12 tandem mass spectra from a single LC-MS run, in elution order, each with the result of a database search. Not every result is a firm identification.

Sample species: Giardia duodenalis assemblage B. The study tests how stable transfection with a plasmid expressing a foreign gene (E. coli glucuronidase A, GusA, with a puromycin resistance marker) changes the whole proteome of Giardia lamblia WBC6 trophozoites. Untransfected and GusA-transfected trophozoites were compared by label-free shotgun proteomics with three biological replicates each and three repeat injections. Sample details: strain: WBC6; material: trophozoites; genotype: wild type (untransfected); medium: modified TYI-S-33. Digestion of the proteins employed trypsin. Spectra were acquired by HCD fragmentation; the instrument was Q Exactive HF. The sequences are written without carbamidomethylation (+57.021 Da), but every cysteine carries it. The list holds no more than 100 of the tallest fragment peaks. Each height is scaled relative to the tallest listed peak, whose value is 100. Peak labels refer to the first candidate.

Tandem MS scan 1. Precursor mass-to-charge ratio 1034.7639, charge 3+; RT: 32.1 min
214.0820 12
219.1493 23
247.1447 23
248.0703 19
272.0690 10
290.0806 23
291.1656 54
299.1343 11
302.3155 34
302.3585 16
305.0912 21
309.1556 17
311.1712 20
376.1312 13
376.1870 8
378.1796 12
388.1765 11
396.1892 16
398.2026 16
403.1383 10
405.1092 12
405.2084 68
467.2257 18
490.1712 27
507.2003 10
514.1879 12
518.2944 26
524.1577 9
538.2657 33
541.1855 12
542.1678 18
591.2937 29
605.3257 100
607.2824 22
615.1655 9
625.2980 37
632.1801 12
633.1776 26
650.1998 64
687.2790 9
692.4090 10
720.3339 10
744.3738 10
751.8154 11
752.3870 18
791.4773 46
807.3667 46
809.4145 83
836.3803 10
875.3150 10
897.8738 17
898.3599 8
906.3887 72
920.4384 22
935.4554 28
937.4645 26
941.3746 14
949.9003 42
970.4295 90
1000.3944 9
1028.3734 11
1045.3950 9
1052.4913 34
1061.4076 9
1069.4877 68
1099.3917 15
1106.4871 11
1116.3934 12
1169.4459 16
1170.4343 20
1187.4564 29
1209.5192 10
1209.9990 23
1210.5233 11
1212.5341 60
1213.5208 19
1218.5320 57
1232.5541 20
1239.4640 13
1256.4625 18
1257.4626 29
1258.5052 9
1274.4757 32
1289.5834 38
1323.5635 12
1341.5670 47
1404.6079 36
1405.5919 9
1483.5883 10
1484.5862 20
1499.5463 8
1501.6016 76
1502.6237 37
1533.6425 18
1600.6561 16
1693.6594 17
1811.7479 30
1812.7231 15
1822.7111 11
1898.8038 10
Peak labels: b2 +SC (248.0703) | b3 +G (305.0912) | b4 +A (376.1312) | b5 +N (490.1712) | b6 +C (650.1998) | b10 (1045.3950) | b12 +AA (1187.4564) | b13 +S (1274.4757) | y11-NH3 (1209.5192) | b6-NH3 (633.1776) | b11-NH3 (1099.3917) | b12-H2O (1169.4459) | b12-NH3 (1170.4343) | b13-H2O (1256.4625) | b13-NH3 (1257.4626) | y11-NH3 M+1 (1210.5233)
Best candidate: SCGANCPPNSAASPNVCECDQGYTLNAGK at M+3
Confidence: moderate
Other contenders: SCGANCPPNSAASPNVCECDQGYTLN[Deamidated]AGK at M+2 - very low

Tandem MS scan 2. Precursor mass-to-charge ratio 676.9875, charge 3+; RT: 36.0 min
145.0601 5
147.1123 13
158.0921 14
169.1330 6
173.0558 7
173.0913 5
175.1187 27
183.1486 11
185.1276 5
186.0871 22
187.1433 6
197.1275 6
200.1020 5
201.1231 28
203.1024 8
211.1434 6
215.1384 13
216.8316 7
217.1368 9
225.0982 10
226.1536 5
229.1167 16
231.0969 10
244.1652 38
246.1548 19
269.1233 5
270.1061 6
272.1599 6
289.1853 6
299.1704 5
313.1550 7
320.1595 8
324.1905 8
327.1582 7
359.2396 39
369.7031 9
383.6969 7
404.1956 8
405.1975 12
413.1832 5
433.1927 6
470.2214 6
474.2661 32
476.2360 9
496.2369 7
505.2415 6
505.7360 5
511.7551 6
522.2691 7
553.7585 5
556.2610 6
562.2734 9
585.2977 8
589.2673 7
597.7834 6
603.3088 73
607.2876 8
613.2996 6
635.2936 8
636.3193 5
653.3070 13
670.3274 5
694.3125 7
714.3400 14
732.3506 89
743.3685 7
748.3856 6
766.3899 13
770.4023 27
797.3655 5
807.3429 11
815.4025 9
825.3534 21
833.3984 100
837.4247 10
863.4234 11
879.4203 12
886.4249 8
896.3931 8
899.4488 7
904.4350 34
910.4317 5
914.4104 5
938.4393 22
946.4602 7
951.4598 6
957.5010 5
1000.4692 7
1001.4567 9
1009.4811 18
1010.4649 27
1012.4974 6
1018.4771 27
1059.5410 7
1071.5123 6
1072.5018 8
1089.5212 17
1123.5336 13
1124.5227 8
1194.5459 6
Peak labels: y1 +R (175.1187) | y2 +A (246.1548) | y3 +I (359.2396) | y4 +D (474.2661) | y5 +E (603.3088) | y6 +E (732.3506) | y7 +T (833.3984) | y8 +A (904.4350) | y9 +N (1018.4771) | y10 +A (1089.5212) | y16(2+) (879.4203) | b2 +GD (173.0558) | b3 +P (270.1061) | b5 +LS (470.2214) | b6 +H (607.2876) | b7 +S (694.3125) | b8 +M (825.3534) | b8(2+) (413.1832) | b9 +I (938.4393) | b10 +A (1009.4811) | b10(2+) (505.2415) | b11 +N (1123.5336) | b11(2+) (562.2734) | b12 +A (1194.5459) | b12(2+) (597.7834) | y1-NH3 (158.0921) | y5-H2O (585.2977) | y6-H2O (714.3400) | y7-H2O (815.4025) | y8-H2O (886.4249) | y9-H2O (1000.4692) | y9-NH3 (1001.4567) | y10-H2O (1071.5123) | y10-NH3 (1072.5018) | b6-H2O (589.2673) | b8-H2O (807.3429) | b10-H2O(2+) (496.2369) | b11-NH3(2+) (553.7585) | a2 (145.0601) | a8 (797.3655) | prec-H2O(3+) (670.3274) | internal AT (173.0913) | internal PL-CO (183.1486) | internal IA (185.1276) | internal AN (186.0871) | internal LS (201.1231) | internal TE-CO (203.1024) | internal PL (211.1434) | internal SH (225.0982) | internal DI (229.1167) | internal TE (231.0969) | internal IAN (299.1704) | internal PLSHS (522.2691) | internal PLSHSM (653.3070)
Best candidate: GDPLSHSMIANATEEDIAR at M+2
Confidence: very high
Residues the ladder does not order: G1-D2, L4-S5

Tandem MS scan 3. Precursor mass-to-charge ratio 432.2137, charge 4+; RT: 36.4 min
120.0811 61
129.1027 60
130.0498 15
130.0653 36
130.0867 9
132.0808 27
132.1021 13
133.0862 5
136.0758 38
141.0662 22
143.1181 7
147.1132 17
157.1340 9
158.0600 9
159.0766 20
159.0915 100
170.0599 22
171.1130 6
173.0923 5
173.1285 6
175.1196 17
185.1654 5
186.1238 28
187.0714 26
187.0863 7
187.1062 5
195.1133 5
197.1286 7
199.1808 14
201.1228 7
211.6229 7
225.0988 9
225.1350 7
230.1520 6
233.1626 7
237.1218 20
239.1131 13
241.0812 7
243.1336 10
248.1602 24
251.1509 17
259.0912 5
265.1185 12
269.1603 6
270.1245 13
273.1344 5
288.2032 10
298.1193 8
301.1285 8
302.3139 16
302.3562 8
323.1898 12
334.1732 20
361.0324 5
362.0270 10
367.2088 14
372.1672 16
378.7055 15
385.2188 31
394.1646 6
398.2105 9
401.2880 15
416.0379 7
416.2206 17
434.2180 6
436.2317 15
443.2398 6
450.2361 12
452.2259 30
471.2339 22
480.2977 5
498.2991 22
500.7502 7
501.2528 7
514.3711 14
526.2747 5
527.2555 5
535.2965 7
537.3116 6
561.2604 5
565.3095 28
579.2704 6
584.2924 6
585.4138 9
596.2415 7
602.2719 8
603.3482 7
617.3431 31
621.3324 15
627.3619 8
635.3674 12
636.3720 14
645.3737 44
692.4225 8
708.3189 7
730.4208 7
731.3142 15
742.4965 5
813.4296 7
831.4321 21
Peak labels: y1 +K (147.1132) | y2 +T (248.1602) | y3 +H (385.2188) | y4 +L (498.2991) | y5 +F (645.3737) | y5(2+) (323.1898) | y7 +GE (831.4321) | y7(2+) (416.2206) | b2 +GK (186.1238) | b4 +TY (450.2361) | b5 +E (579.2704) | b6 +E (708.3189) | y1-H2O (129.1027) | y1-NH3 (130.0867) | y2-H2O (230.1520) | y3-H2O (367.2088) | y4-H2O (480.2977) | y5-H2O (627.3619) | y6-H2O(2+) (378.7055) | y7-H2O (813.4296) | y8-NH3(2+) (500.7502) | b3-H2O (269.1603) | b5-H2O (561.2604) | Imm-F (120.0811) | Imm-Y (136.0758) | Imm-W (159.0915) | y8-NH3(2+) M+1 (501.2528)
Best candidate: GKTYEEWGEFLHTK at M+1
Confidence: very high
Residues the ladder does not order: G1-K2, T3-Y4, G8-E9

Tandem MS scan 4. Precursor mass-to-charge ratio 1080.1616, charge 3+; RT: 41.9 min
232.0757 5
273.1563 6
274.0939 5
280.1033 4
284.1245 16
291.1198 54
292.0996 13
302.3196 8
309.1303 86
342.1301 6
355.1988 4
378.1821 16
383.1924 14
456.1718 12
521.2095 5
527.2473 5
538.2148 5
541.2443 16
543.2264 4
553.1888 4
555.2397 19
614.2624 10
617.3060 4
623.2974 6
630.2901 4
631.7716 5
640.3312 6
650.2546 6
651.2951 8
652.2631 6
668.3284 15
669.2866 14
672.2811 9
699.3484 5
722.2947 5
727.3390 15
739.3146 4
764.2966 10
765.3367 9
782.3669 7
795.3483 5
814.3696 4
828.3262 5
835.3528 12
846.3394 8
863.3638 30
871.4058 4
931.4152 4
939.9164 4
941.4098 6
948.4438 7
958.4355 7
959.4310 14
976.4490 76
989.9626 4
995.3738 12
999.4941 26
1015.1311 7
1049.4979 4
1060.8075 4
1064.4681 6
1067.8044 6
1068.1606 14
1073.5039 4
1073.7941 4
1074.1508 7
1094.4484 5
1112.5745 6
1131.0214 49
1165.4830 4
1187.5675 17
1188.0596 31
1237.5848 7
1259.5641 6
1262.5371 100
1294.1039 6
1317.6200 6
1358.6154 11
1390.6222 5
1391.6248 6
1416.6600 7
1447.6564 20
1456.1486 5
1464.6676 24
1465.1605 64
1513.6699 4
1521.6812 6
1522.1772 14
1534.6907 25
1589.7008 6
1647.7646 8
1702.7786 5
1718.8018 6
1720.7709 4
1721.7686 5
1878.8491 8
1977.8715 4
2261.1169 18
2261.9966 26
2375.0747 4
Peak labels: y3 +CAK (378.1821) | y4 +Y (541.2443) | y5 +M (672.2811) | y6 +Y (835.3528) | y7 +C (995.3738) | y8 +V (1094.4484) | y9 +A (1165.4830) | y10 +P (1262.5371) | y10(2+) (631.7716) | y11 +K (1390.6222) | y12 +G (1447.6564) | y13 +S (1534.6907) | y14 +L (1647.7646) | y15 +A (1718.8018) | y16 +C (1878.8491) | y16(2+) (939.9164) | y17 +V (1977.8715) | y20(2+) +PGE (1131.0214) | y21(2+) +L (1187.5675) | y23(2+) +NV (1294.1039) | y26(2+) +PDE (1464.6676) | y27(2+) +N (1521.6812) | b3 +GHN (309.1303) | b5 +PD (521.2095) | b6 +E (650.2546) | b7 +N (764.2966) | b8 +V (863.3638) | b9 +L (976.4490) | b10 +P (1073.5039) | b12 +GE (1259.5641) | b12(2+) (630.2901) | b13 +V (1358.6154) | b15 +CA (1589.7008) | b15(2+) (795.3483) | b16 +L (1702.7786) | y16-NH3(2+) (931.4152) | y26-NH3(2+) (1456.1486) | b3-H2O (291.1198) | b3-NH3 (292.0996) | b8-NH3 (846.3394) | b9-H2O (958.4355) | b9-NH3 (959.4310) | internal CA (232.0757) | internal SGK (273.1563) | internal PGE (284.1245) | internal PDE (342.1301) | internal PGEV (383.1924) | internal NPDE (456.1718) | internal PGEVC (543.2264) | internal PDENV (555.2397) | internal PGEVCA (614.2624) | internal PDENVL (668.3284) | internal PAVCYM (722.2947) | y21(2+) M+1 (1188.0596) | y11 M+1 (1391.6248) | y26(2+) M+1 (1465.1605) | y27(2+) M+1 (1522.1772)
Best candidate: GHNPDENVLPGEVCALSGKPAVCYMYCAK at M+2
Confidence: very high
Residues the ladder does not order: G1-H2, P4-D5, G11-E12, C27-K29

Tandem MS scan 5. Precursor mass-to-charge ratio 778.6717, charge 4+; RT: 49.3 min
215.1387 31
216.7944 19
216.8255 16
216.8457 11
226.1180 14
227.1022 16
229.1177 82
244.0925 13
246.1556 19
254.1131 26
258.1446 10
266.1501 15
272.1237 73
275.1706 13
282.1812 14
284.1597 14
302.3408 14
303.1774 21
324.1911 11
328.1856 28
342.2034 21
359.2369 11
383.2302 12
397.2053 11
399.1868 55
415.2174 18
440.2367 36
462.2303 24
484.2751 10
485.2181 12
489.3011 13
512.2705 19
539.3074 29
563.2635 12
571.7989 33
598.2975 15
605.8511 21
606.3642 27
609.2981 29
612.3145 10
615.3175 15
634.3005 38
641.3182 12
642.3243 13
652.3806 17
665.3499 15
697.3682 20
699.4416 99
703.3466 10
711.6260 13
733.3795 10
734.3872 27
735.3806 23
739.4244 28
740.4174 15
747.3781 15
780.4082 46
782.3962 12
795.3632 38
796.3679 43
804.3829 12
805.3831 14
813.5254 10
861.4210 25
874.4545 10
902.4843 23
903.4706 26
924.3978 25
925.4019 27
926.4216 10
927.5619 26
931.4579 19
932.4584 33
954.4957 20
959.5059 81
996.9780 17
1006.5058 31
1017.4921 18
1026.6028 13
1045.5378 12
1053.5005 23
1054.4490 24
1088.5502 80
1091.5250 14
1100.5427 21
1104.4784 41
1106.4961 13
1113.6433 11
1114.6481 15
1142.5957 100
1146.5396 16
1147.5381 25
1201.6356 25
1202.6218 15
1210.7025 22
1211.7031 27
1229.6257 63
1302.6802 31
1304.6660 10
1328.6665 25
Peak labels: y2 +QR (303.1774) | y3 +H (440.2367) | y4 +V (539.3074) | y6 +SI (739.4244) | y7 +Y (902.4843) | y8 +G (959.5059) | y9 +E (1088.5502) | y10 +I (1201.6356) | y11 +T (1302.6802) | b3-H2O (272.1237)
Best candidate: STTLSVLTGTLKPTSGYVTIEGYSIVHQR at M+3
Confidence: high
Residues the ladder does not order: S1-V18, S24-I25, Q28-R29

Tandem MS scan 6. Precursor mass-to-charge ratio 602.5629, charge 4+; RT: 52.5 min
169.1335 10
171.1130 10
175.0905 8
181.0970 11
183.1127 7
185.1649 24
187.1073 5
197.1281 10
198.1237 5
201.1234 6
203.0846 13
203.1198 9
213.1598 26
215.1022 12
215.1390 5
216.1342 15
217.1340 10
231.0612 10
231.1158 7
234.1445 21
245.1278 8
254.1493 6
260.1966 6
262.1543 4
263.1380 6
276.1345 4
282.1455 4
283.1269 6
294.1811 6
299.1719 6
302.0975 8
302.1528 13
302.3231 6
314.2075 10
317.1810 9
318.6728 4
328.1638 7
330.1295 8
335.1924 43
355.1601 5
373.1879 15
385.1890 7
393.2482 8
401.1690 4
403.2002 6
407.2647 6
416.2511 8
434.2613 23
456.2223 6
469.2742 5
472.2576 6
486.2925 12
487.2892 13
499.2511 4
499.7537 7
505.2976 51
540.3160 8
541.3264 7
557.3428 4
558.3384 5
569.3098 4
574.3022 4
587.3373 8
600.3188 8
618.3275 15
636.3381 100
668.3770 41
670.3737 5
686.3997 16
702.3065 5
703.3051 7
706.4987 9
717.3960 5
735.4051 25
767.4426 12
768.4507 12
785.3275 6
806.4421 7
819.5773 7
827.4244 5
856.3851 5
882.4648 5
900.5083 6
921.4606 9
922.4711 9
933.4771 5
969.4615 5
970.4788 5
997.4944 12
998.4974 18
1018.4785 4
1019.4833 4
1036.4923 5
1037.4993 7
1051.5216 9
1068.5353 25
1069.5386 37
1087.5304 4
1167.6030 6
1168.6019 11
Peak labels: y2 +LK (260.1966) | y4 +PE (486.2925) | y5 +T (587.3373) | y6 +V (686.3997) | y8 +DV (900.5083) | b2 +PV (197.1281) | b3 +P (294.1811) | b4 +I (407.2647) | y6-NH3(2+) (335.1924) | y7-NH3 (768.4507) | a2 (169.1335)
Best candidate: PVPIPGTPCPDFEVDVVTPELK at M+1
Confidence: high
Residues the ladder does not order: P1-V2, P5-V14, D15-V16, P19-E20, L21-K22

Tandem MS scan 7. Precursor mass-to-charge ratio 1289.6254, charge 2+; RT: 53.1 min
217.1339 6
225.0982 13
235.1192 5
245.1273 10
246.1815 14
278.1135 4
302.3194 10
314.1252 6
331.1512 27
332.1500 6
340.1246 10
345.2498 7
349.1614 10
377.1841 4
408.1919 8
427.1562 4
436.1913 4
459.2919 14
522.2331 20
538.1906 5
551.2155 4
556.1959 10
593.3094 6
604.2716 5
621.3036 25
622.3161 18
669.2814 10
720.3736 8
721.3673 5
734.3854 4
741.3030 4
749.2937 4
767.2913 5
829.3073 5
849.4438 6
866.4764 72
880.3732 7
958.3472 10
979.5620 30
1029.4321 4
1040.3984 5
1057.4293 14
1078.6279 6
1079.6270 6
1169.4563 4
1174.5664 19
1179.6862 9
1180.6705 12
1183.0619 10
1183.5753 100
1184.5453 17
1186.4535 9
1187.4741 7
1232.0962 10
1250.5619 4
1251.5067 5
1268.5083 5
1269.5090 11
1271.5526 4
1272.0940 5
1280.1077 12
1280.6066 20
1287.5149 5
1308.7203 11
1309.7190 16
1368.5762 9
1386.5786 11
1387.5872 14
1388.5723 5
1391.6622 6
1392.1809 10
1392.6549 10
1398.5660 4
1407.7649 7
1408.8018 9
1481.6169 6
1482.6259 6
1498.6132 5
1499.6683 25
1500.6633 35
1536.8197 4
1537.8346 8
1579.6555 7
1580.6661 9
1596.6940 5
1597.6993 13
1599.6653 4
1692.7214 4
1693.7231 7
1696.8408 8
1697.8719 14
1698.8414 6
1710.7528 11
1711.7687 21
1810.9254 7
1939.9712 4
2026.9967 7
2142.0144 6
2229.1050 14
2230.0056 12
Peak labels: y2 +VK (246.1815) | y3 +V (345.2498) | y4 +N (459.2919) | y7 +PFY (866.4764) | y8 +L (979.5620) | y9 +V (1078.6279) | y10 +T (1179.6862) | y11 +E (1308.7203) | y12 +V (1407.7649) | y13 +E (1536.8197) | y14 +C (1696.8408) | y20(2+) (1183.0619) | b3 +NPH (349.1614) | b4 +S (436.1913) | b5 +D (551.2155) | b7 +SE (767.2913) | b8 +L (880.3732) | b9 +C (1040.3984) | b10 +E (1169.4563) | b11 +V (1268.5083) | b13 +ET (1498.6132) | b14 +V (1597.6993) | b15 +L (1710.7528) | y7-NH3 (849.4438) | y20-NH3(2+) (1174.5664) | b3-H2O (331.1512) | b7-H2O (749.2937) | b11-NH3 (1251.5067) | b13-NH3(2+) (741.3030) | b14-H2O (1579.6555) | b14-NH3 (1580.6661) | b15-H2O (1692.7214) | b15-NH3 (1693.7231) | prec-NH3(2+) (1280.1077) | internal HSD (340.1246) | internal YNV (377.1841) | internal PFY (408.1919) | internal HSDS (427.1562) | internal PFYN (522.2331) | internal PFYNV (621.3036) | internal PFYNVV (720.3736) | y9 M+1 (1079.6270) | b11 M+1 (1269.5090) | prec-NH3(2+) M+1 (1280.6066) | y11 M+1 (1309.7190) | y13 M+1 (1537.8346) | b15 M+1 (1711.7687)
Best candidate: NPHSDSELCEVETVLPFYNVVK at M+2
Confidence: very high
Residues the ladder does not order: N1-P2, S6-E7, P16-Y18, V21-K22

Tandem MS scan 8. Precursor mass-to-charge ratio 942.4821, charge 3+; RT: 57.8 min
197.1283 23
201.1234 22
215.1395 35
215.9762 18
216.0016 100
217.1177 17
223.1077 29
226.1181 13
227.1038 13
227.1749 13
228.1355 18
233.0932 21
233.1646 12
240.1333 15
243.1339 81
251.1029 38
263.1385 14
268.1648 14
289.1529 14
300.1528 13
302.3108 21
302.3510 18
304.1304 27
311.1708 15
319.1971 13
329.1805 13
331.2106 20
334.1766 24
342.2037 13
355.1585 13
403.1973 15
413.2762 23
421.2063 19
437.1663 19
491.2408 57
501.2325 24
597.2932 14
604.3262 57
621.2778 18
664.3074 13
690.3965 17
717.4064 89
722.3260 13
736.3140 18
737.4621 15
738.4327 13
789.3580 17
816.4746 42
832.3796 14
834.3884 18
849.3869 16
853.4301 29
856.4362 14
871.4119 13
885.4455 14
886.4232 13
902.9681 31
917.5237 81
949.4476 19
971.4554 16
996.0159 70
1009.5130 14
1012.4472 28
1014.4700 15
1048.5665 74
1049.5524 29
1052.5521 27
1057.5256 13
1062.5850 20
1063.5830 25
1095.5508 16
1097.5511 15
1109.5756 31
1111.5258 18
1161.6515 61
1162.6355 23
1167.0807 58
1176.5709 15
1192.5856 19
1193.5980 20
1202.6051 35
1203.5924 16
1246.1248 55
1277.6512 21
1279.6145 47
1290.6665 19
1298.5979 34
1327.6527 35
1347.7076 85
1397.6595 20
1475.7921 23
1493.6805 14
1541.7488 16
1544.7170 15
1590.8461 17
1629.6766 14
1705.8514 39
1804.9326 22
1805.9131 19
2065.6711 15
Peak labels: y3 +GVR (331.2106) | y4 +C (491.2408) | y5 +L (604.3262) | y6 +L (717.4064) | y7 +V (816.4746) | y8 +T (917.5237) | y9 +M (1048.5665) | y10 +L (1161.6515) | y11 +E (1290.6665) | y12 +G (1347.7076) | y13 +K (1475.7921) | y14 +D (1590.8461) | y15 +D (1705.8514) | y15(2+) (853.4301) | y16 +V (1804.9326) | y16(2+) (902.9681) | y18(2+) +SV (996.0159) | y19(2+) +L (1052.5521) | y20(2+) +N (1109.5756) | y21(2+) +D (1167.0807) | y22(2+) +A (1202.6051) | y23(2+) +S (1246.1248) | y24(2+) +Y (1327.6527) | y24(3+) (885.4455) | b3 +AVY (334.1766) | b4 +S (421.2063) | b8 (834.3884) | b16(2+) (832.3796) | y22-H2O(2+) (1193.5980) | b4-H2O (403.1973) | internal LS (201.1234) | internal EL-CO (215.1395) | internal YS-CO (223.1077) | internal LL (227.1749) | internal NL (228.1355) | internal MT (233.0932) | internal EL (243.1339) | internal YS (251.1029) | internal VY (263.1385) | internal GEL (300.1528) | internal YSAD (437.1663)
Best candidate: AVYSADNLSVVDDKGELMTVLLCGVR at M+1
Confidence: very high
Residues the ladder does not order: A1-V2, S9-V10, G24-R26

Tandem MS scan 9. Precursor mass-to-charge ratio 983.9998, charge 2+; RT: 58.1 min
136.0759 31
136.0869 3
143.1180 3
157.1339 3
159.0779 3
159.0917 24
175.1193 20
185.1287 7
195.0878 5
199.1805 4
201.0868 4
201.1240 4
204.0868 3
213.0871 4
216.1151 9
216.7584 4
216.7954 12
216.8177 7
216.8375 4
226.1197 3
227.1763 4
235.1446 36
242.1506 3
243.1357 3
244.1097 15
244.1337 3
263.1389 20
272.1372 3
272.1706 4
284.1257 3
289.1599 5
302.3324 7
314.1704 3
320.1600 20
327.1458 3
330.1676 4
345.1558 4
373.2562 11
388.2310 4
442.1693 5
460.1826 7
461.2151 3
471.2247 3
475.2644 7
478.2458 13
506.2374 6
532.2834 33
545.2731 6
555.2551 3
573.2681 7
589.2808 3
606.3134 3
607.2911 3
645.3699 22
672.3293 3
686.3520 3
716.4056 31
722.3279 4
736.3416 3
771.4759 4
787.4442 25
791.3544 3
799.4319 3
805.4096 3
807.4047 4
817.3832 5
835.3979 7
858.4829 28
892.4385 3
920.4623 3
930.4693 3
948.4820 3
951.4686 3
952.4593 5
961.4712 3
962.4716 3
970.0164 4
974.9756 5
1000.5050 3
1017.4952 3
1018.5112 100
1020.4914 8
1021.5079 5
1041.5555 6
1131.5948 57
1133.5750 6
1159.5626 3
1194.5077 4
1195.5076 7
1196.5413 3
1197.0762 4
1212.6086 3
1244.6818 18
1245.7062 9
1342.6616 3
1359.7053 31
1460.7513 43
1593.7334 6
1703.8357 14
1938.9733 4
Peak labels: y1 +R (175.1193) | y2 +N (289.1599) | y3 +V (388.2310) | y4 +S (475.2644) | y5 +G (532.2834) | y6 +L (645.3699) | y7 +A (716.4056) | y8 +A (787.4442) | y9 +A (858.4829) | y10 +C (1018.5112) | y11 +I (1131.5948) | y12 +L (1244.6818) | y13 +D (1359.7053) | y14 +T (1460.7513) | y16 +GW (1703.8357) | b2 +YV (263.1389) | b3 +G (320.1600) | b4 +W (506.2374) | b5 +T (607.2911) | b7 +DL (835.3979) | b8 +I (948.4820) | y2-NH3 (272.1372) | y10-H2O (1000.5050) | b5-H2O (589.2808) | b7-H2O (817.3832) | b8-H2O (930.4693) | a2 (235.1446) | a4 (478.2458) | a7 (807.4047) | prec-NH3(2+) (974.9756) | internal AL-CO (157.1339) | internal AL (185.1287) | internal LI-CO (199.1805) | internal GW-CO (216.1151) | internal LI (227.1763) | internal ALG (242.1506) | internal GW (244.1097) | internal GWT-H2O (327.1458) | internal TDL (330.1676) | internal GWT (345.1558) | internal GWTD (460.1826) | Imm-Y (136.0759) | Imm-W (159.0917)
Best candidate: YVGWTDLICAAALGSVNR at M+1
Confidence: very high
Residues the ladder does not order: Y1-V2

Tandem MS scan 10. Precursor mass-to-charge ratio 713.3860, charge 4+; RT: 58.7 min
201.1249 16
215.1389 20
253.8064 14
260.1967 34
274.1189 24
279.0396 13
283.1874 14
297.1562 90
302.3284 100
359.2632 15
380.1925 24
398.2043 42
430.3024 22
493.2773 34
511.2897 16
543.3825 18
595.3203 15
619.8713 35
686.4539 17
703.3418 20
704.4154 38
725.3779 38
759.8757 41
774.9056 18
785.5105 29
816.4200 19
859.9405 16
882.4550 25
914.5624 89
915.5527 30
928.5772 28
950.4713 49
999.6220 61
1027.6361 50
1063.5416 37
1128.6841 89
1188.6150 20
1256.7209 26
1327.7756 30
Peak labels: y8 (950.4713) | y9 +L (1063.5416) | y12(2+) +SWL (725.3779) | y13(2+) +V (774.9056) | b11 (1188.6150) | y6-NH3(2+) (380.1925)
Best candidate: KKPLAFSSEEALVSWLLSSHTLYSR at M+1
Confidence: low

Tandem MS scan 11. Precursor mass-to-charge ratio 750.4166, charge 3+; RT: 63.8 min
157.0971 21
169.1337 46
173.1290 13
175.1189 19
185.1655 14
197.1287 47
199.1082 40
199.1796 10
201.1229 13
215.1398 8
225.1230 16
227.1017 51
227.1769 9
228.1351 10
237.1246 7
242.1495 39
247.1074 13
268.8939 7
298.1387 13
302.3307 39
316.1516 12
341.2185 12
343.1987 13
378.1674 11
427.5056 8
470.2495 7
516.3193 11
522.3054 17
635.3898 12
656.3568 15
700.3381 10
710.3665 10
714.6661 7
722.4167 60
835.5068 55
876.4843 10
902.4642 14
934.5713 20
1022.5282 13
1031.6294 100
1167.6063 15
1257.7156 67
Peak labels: y1 +R (175.1189) | y4 +FLS (522.3054) | y5 +L (635.3898) | y6 +S (722.4167) | y7 +I (835.5068) | y8 +V (934.5713) | y9 +P (1031.6294) | y9(2+) (516.3193) | y11 +PE (1257.7156) | b2 +LQ (242.1495) | b3 +V (341.2185) | b6 +SEV (656.3568) | b2-NH3 (225.1230) | b8-H2O (902.4642) | internal PV-CO (169.1337) | internal IS-CO (173.1290) | internal PV (197.1287) | internal PE-CO (199.1082) | internal IS (201.1229) | internal PE (227.1017) | internal QV (228.1351) | internal APE (298.1387) | internal VSE (316.1516)
Best candidate: LQVSEVYTAPEPVISLFLSR at M+1
Confidence: very high
Residues the ladder does not order: L1-Q2, S4-V6, Y7-A9, P10-E11, F17-S19

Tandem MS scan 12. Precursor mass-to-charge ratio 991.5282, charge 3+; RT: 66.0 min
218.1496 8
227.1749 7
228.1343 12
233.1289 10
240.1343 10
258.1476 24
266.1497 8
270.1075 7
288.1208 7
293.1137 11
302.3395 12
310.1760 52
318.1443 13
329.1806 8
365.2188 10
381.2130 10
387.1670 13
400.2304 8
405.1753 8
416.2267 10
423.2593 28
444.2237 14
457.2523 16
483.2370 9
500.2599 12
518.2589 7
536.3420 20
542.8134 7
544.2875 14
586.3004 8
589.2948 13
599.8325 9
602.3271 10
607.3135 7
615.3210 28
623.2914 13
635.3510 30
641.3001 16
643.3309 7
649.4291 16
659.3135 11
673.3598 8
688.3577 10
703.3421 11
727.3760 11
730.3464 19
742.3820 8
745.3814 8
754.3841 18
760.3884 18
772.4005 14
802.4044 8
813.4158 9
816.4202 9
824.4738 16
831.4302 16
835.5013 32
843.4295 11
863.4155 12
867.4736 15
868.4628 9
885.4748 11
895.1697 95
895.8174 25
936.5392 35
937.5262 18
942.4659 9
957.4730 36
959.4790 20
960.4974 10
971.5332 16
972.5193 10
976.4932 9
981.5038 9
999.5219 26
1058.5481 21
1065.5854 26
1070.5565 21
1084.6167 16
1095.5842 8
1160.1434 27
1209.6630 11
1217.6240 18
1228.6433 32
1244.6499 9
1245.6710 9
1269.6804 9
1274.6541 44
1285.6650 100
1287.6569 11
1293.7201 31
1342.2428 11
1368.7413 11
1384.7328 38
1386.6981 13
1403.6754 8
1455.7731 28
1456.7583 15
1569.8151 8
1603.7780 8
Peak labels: y2 +YK (310.1760) | y3 +I (423.2593) | y4 +L (536.3420) | y5 +L (649.4291) | y7 +GE (835.5013) | y8 +T (936.5392) | y9 +E (1065.5854) | y10 +Y (1228.6433) | y11 +G (1285.6650) | y11(2+) (643.3309) | y12 +V (1384.7328) | y13 +A (1455.7731) | b3 +SVA (258.1476) | b4 +W (444.2237) | b7 +GSA (659.3135) | b8 +L (772.4005) | b9 +L (885.4748) | b10 +N (999.5219) | b14 (1403.6754) | b3-H2O (240.1343) | b5-H2O (483.2370) | b7-H2O (641.3001) | b8-H2O (754.3841) | b9-H2O (867.4736) | b10-H2O (981.5038) | b16-H2O (1569.8151) | a4 (416.2267) | a10 (971.5332) | internal AVG (228.1343) | internal ETG-H2O (270.1075) | internal ETG (288.1208) | internal PYG (318.1443) | internal GSAL (329.1806) | internal PYGS (405.1753) | internal PYGSL (518.2589) | internal PYGSLA (589.2948)
Best candidate: SVAWGSALLNPYGSLAVGYETGELLIYK at M+1
Confidence: high
Residues the ladder does not order: S1-A3, G5-A7, P11-S14, G22-E23, Y27-K28